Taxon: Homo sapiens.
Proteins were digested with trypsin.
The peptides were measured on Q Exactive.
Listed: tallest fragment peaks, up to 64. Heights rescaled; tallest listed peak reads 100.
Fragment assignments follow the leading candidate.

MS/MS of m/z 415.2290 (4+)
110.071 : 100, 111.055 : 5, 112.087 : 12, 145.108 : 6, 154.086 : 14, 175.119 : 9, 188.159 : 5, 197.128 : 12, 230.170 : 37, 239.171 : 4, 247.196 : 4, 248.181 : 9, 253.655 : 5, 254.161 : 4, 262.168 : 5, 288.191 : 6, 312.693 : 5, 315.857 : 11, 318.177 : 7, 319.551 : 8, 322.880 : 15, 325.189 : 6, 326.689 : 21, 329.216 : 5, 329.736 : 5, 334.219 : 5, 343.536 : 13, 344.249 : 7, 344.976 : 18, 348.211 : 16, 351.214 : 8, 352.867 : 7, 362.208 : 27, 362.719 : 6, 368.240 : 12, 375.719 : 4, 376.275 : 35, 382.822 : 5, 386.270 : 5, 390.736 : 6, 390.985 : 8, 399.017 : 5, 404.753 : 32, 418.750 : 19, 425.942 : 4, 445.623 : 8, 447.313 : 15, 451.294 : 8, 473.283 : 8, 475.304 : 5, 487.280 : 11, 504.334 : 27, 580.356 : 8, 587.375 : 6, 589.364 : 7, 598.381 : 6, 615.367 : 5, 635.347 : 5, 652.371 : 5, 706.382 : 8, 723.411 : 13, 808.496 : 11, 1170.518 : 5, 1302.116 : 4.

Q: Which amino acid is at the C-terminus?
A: K, lysine.

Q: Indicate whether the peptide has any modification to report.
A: Yes. Reportable: a TMT 6/10/11-plex tag on the N-terminus, phosphorylation on T7 and a TMT 6/10/11-plex tag on K10.

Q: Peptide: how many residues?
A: A total of 10 residues.

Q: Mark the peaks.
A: 376.275 is y1 +K[TMT6plex]; 447.313 is y2 +A; 504.334 is y3 +G; 386.270 is b1 +[TMT6plex]-R; 262.168 is b2^2 +H; 652.371 is b3 +E; 326.689 is b3^2; 723.411 is b4 +A; 362.208 is b4^2; 418.750 is b5^2 +I; 487.280 is b6^2 +H; 325.189 is b6^3; 587.375 is y4-H3PO4; 362.719 is y5-H3PO4^2; 253.655 is b2-NH3^2; 635.347 is b3-NH3; 318.177 is b3-NH3^2; 706.382 is b4-NH3; 390.736 is parent-H3PO4^4; 110.071 is immonium H; 112.087 is immonium R-NH3; 230.170 is tag ion; 390.985 is parent-H3PO4^4 isotope

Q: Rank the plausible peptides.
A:
1. [TMT6plex]-RHEAIHT[Phospho]GAK[TMT6plex] (99%)

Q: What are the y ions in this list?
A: y1, y2 and y3.